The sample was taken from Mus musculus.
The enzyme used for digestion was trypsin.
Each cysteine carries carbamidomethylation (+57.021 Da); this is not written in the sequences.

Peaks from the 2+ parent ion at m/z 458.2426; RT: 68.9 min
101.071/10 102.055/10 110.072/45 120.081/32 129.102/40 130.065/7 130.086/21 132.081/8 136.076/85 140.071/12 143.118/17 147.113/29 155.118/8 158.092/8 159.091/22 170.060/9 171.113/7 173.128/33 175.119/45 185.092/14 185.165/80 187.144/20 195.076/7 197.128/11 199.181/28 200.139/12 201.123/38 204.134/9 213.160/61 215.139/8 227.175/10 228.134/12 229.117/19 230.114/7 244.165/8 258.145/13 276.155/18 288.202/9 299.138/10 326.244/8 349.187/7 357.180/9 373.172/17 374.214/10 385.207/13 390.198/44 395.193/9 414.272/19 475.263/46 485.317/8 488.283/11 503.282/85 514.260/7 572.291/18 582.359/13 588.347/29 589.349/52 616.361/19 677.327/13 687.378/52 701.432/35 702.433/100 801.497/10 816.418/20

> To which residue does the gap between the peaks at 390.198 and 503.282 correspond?
Observed difference: 113.084. Matching residue: leucine or isoleucine (L/I). Residue mass: 113.084.

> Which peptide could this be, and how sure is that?
(-17.03)-QTSLLNEK (near certain)

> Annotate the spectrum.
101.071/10 [immonium Q] 102.055/10 [immonium E] 110.072/45 [?] 120.081/32 [?] 129.102/40 [y1-H2O] 130.065/7 [?] 130.086/21 [y1-NH3] 132.081/8 [?] 136.076/85 [?] 140.071/12 [?] 143.118/17 [?] 147.113/29 [y1] 155.118/8 [?] 158.092/8 [?] 159.091/22 [?] 170.060/9 [?] 171.113/7 [?] 173.128/33 [?] 175.119/45 [?] 185.092/14 [a2] 185.165/80 [?] 187.144/20 [?] 195.076/7 [b2-H2O] 197.128/11 [?] 199.181/28 [?] 200.139/12 [?] 201.123/38 [?] 204.134/9 [?] 213.160/61 [?] 215.139/8 [?] 227.175/10 [?] 228.134/12 [?] 229.117/19 [?] 230.114/7 [?] 244.165/8 [?] 258.145/13 [y2-H2O] 276.155/18 [y2] 288.202/9 [?] 299.138/10 [?] 326.244/8 [?] 349.187/7 [?] 357.180/9 [?] 373.172/17 [y3-NH3] 374.214/10 [?] 385.207/13 [?] 390.198/44 [y3] 395.193/9 [b4-H2O] 414.272/19 [?] 475.263/46 [?] 485.317/8 [?] 488.283/11 [?] 503.282/85 [y4] 514.260/7 [?] 572.291/18 [?] 582.359/13 [?] 588.347/29 [?] 589.349/52 [?] 616.361/19 [y5] 677.327/13 [?] 687.378/52 [?] 701.432/35 [?] 702.433/100 [?] 801.497/10 [?] 816.418/20 [?]

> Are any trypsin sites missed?
No missed sites.